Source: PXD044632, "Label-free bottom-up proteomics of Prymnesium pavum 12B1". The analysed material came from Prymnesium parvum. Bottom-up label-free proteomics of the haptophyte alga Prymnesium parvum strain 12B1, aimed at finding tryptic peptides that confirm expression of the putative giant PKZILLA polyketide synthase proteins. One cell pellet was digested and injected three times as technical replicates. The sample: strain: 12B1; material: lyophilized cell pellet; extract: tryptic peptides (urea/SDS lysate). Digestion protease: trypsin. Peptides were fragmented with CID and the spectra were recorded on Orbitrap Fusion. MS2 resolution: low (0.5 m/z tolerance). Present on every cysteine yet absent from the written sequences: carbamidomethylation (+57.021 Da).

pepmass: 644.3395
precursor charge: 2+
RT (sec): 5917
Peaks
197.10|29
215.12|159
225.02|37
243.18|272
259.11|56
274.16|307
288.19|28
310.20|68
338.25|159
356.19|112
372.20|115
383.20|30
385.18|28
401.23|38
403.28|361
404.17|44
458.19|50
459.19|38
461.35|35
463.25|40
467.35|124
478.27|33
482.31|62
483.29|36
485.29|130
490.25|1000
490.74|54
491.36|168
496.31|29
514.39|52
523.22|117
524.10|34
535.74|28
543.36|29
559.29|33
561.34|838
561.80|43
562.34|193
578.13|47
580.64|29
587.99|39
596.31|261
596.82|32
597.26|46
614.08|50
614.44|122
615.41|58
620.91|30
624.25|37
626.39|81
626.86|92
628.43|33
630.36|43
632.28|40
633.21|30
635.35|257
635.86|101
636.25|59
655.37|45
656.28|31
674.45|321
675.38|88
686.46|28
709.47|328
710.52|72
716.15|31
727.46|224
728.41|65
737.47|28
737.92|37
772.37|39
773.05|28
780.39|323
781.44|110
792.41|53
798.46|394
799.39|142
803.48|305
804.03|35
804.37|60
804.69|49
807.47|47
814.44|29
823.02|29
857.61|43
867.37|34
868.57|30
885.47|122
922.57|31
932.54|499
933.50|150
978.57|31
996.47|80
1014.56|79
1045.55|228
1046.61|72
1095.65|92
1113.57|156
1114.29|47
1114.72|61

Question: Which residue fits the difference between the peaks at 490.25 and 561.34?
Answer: The match is alanine (A): gap 71.09, residue mass 71.04.

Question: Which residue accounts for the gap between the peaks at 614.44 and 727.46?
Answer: The peaks are 113.02 apart, matching leucine or isoleucine (L/I) with residue mass 113.08.

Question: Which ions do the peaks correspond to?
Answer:
274.16	y2
403.28	y3
490.25	y4
561.34	y5
674.45	y6
803.48	y7
932.54	y8
1045.55	y9
523.22	y9 2+
243.18	b2
356.19	b3
485.29	b4
614.44	b5
727.46	b6
798.46	b7
885.47	b8
1014.56	b9
1113.57	b10
543.36	y5-H2O
338.25	b3-H2O
467.35	b4-H2O
596.31	b5-H2O
709.47	b6-H2O
780.39	b7-H2O
996.47	b9-H2O
1095.65	b10-H2O
215.12	a2
635.35	precursor-H2O 2+
404.17	y3 isotope
615.41	b5 isotope
675.38	y6 isotope
710.52	b6-H2O isotope
728.41	b6 isotope
781.44	b7-H2O isotope
799.39	b7 isotope
933.50	y8 isotope
1046.61	y9 isotope

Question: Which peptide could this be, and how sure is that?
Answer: ELIEELASEVR
How sure: firm

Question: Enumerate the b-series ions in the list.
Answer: b2, b3, b4, b5, b6, b7, b8, b9 and b10.